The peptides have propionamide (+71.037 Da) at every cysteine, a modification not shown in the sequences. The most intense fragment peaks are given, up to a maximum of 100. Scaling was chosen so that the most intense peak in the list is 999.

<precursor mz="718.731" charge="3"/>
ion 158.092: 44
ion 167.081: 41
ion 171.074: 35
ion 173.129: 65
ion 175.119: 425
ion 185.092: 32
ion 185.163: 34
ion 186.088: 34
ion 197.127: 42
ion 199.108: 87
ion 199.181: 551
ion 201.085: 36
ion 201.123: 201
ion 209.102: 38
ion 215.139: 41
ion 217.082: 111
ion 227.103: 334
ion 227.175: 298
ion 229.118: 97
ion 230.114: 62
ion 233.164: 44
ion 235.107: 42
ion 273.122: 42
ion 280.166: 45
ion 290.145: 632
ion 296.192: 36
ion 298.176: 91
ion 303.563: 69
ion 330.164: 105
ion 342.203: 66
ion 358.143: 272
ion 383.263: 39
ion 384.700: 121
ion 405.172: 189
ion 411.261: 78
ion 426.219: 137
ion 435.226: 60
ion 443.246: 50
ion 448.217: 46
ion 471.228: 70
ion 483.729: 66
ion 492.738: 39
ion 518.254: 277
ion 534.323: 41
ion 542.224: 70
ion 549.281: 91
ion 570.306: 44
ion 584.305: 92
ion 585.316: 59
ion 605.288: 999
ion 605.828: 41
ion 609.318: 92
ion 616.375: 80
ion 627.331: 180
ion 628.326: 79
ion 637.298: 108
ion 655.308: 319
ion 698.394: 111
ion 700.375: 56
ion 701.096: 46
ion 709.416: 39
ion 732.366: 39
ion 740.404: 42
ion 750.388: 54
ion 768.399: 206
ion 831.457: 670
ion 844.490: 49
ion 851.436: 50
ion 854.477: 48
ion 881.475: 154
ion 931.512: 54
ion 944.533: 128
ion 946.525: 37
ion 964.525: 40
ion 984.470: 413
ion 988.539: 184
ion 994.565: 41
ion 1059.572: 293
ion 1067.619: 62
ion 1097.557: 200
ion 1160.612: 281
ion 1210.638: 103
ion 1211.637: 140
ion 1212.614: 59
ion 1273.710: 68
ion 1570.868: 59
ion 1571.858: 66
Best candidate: ILPEMPSLITDILLSLDDR
Assignment confidence: 99%
Elemental formula: C96H164N22O31S | Theoretical neutral mass: 2153.1654 Da | Explained intensity: 73% | Bond coverage: 13 of 18 | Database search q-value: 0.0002 | Observed mass: 2153.171 Da | Order taken from the database: P3-M5, P6-S7
Peak labels:
  175.119 y1 +R
  290.145 y2 +D
  405.172 y3 +D
  518.254 y4 +L
  605.288 y5 +S
  831.457 y7 +LL
  944.533 y8 +I
  1059.572 y9 +D
  1160.612 y10 +T
  1273.710 y11 +I
  1570.868 y14 +PSL
  227.175 b2 +IL
  584.305 b5 +PEM
  768.399 b7 +PS
  881.475 b8 +L
  994.565 b9 +I
  1210.638 b11 +TD
  158.092 y1-NH3
  273.122 y2-NH3
  750.388 b7-H2O
  199.181 a2
  740.404 a7
  167.081 internal PS-H2O
  173.129 internal SL-CO
  185.092 internal PS
  197.127 internal IT-H2O
  199.108 internal PE-CO
  201.123 internal SL
  215.139 internal IT
  217.082 internal TD
  227.103 internal PE
  229.118 internal DI
  280.166 internal PSL-H2O
  298.176 internal PSL
  330.164 internal ITD
  342.203 internal DIL
  358.143 internal PEM
  411.261 internal PSLI
  471.228 internal LPEM
  542.224 internal PEMPS
  627.331 internal PSLITD
  655.308 internal PEMPSL
  1211.637 b11 isotope
  1571.858 y14 isotope

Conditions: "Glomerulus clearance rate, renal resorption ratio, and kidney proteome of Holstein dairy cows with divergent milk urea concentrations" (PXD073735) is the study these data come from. Sample: Bos taurus. Recorded for this sample: strain: German Holstein; material: kidney cortex and medulla; medium: total mixed ration, 15% crude protein. Enzymatic digestion was performed using trypsin. The instrument in this experiment was Q Exactive HF.